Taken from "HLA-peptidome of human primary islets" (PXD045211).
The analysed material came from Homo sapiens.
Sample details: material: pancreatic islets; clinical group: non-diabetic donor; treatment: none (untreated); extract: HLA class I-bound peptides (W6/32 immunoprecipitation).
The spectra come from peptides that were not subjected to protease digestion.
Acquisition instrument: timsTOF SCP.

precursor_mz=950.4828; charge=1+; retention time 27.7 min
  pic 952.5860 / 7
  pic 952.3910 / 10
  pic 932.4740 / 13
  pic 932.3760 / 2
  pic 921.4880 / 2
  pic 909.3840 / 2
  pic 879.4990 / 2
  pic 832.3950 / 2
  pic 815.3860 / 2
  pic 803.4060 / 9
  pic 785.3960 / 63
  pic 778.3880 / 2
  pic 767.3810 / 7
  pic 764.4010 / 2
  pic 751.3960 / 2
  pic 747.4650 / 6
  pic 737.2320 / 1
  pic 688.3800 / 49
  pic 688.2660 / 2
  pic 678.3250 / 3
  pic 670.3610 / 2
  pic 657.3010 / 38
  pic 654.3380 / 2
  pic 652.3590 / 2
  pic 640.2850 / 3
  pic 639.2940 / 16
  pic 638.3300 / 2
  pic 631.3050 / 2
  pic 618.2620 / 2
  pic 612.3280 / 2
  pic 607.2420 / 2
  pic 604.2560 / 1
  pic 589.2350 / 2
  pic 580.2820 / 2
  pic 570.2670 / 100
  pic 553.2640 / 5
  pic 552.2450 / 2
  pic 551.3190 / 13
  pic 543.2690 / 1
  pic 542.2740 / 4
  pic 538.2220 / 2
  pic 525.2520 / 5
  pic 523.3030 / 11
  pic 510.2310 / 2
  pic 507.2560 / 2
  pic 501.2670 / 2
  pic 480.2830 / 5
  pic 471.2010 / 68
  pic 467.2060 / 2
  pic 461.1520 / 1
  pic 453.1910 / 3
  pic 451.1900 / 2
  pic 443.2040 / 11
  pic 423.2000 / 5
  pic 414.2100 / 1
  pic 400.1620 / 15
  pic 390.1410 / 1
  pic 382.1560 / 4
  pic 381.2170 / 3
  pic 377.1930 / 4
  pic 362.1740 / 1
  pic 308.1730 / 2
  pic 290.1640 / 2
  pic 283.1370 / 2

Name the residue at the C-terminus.
Phenylalanine (F)

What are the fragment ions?
internal HAV at 308.1730; y3 at 381.2170; b3 at 400.1620; internal DHAV at 423.2000; a4 at 443.2040; b4-H2O at 453.1910; b4 at 471.2010; y4 at 480.2830; a5 at 542.2740; a5 iso1 at 543.2690; y5 at 551.3190; b5 at 570.2670; b6-H2O at 639.2940; b6 at 657.3010; y6 at 688.3800; b7-H2O at 767.3810; b7 at 785.3960; y7 at 803.4060

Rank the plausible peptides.
FDHAVSKF
Chance of being right: 99%

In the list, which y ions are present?
y3, y4, y5, y6 and y7.